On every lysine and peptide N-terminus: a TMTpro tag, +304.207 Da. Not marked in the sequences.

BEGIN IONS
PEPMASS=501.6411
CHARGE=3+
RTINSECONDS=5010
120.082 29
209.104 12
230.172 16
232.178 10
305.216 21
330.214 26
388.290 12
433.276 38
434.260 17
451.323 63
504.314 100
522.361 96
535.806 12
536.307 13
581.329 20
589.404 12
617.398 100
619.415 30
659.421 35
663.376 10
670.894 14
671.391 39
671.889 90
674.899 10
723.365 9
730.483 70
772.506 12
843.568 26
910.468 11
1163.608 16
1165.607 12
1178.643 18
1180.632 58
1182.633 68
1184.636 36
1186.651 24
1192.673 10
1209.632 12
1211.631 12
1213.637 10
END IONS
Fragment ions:
  120.082 imm F
  305.216 whole tag
  434.260 b_1
  451.323 y_1
  522.361 y_2
  581.329 b_2
  619.415 y_3
Candidates:
1. EFFRPAK, 98%
Mods: only the fixed ones
Monoisotopic mass: 1501.8902 Da
Mass error: +7.5 ppm
Explained intensity: 22%
Likely co-fragmented peptide: QAILLHAK, charge 3, m/z 501.33; its peaks: b_2 504.314, b_3 617.398, y_3 659.421, b_4 730.483, y_4 772.506, b_5 843.568

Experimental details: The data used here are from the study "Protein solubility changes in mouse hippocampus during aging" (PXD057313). This one is from Mus musculus. Proteolytic enzyme: trypsin. Recorded with HCD fragmentation (instrument: Orbitrap Exploris 480).